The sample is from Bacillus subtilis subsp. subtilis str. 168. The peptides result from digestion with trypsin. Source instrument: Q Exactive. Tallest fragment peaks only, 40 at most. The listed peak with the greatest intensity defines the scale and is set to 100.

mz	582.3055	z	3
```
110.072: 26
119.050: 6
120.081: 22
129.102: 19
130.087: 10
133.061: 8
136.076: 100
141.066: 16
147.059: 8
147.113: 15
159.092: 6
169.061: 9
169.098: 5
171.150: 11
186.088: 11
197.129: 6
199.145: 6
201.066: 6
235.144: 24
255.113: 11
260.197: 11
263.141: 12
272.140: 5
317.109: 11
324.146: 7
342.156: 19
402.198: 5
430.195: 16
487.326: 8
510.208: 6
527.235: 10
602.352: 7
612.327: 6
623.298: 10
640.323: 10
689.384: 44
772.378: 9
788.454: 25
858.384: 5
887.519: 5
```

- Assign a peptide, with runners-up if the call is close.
  - ANGFHLW(diox)VVSDNLLK | 90%

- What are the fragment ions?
  y1 +K 147.113, y2 +L 260.197, y4 +NL 487.326, y5 +D 602.352, y6 +S 689.384, y7 +V 788.454, y8 +V 887.519, b2 +AN 186.088, b5 +GFH 527.235, b6 +L 640.323, b7 +W(diox) 858.384, y1-H2O 129.102, y1-NH3 130.087, b2-NH3 169.061, b5-NH3 510.208, b5-H2O²⁺ 255.113, b6-NH3 623.298, a6 612.327, int VV-CO 171.150, int VV 199.145, int SDN 317.109, int GFH 342.156, int SDNL 430.195, H immonium 110.072, F immonium 120.081, W immonium 159.092

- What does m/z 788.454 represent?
  m/z 788.454 is identified as y7, representing the last 7 residues (VSDNLLK), charge 1+.

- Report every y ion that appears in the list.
  y1, y2, y4, y5, y6, y7 and y8.

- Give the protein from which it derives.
  Aspartate-semialdehyde dehydrogenase (asd, Q04797), residues 313 to 327.